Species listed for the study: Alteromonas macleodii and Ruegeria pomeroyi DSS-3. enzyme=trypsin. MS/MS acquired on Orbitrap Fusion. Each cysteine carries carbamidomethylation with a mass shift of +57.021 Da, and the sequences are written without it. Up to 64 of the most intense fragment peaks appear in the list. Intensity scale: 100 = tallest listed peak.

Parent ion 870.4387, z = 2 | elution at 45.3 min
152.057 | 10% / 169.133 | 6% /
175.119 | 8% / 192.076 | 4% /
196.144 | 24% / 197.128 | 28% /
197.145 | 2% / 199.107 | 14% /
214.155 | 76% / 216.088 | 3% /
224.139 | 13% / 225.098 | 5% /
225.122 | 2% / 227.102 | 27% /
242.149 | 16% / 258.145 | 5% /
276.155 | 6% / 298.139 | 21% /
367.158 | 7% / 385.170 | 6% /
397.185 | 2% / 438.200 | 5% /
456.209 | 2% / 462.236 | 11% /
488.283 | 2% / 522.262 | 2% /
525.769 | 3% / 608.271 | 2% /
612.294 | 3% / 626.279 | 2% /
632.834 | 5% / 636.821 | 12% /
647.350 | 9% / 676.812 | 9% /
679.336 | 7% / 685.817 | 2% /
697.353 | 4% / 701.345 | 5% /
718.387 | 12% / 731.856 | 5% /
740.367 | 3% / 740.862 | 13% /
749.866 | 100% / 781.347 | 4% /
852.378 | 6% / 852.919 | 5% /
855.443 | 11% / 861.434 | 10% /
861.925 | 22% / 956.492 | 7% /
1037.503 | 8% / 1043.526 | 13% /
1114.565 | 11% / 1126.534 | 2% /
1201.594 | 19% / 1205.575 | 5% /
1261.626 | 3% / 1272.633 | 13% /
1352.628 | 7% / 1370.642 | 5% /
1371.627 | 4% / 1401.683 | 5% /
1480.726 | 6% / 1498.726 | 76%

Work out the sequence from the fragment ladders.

Charge 2+ and m/z 870.4387 put the neutral mass of the precursor at 1738.863 Da.

We read the y series from the C-terminus, starting from water plus a proton (19.018):
y2 276.155: +257.137 = a gap that could be E + K, or R + T
y3 462.236: +186.081 = W
y5 647.350: +185.114 = a gap that could be G + K
y6 718.387: +71.037 = A
y7 855.443: +137.056 = H
y8 956.492: +101.049 = T
y9 1043.526: +87.034 = S
y10 1114.565: +71.039 = A
y11 1201.594: +87.029 = S
y12 1272.633: +71.039 = A
y13 1401.683: +129.050 = E
y14 1498.726: +97.043 = P
The last y ion falls 241.14 short of MH+, which corresponds to a gap that could be L/I + Q

b ions in order from the N-terminus, measured from a proton (1.007):
b2 242.149: +241.142 = a gap that could be L/I + Q
b ion 697.353: +455.204 = a stretch that the mass alone does not identify

So far the sequence reads (241.142 Da)PEASASTHA(185.114 Da)W(257.137 Da), with masses in place of the unread parts.

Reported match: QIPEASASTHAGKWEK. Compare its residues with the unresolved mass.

241.142 Da is QI, whose residues add up to 241.143.
185.114 Da is GK, whose residues add up to 185.116.
257.137 Da is EK, whose residues add up to 257.138.
The whole peptide comes to 1738.864 Da, against 1738.863 measured.

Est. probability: 99%
Fragment annotation:
199.11: internal PE-CO
214.16: a2
224.14: b2-H2O
225.12: b2-NH3
227.10: internal PE
242.15: b2
258.15: y2-H2O
276.16: y2
298.14: internal PEA
385.17: internal PEAS
397.19: internal ASTH
456.21: internal PEASA
462.24: y3
522.26: y9++
636.82: y12++
647.35: y5
679.34: b7-H2O
697.35: b7
701.35: y13++
718.39: y6
740.86: y14-H2O++
749.87: y14++
855.44: y7
861.43: parent-H2O++
861.93: parent-NH3++
956.49: y8
1043.53: y9
1114.57: y10
1201.59: y11
1261.63: b13-NH3
1272.63: y12
1401.68: y13
1480.73: y14-H2O
1498.73: y14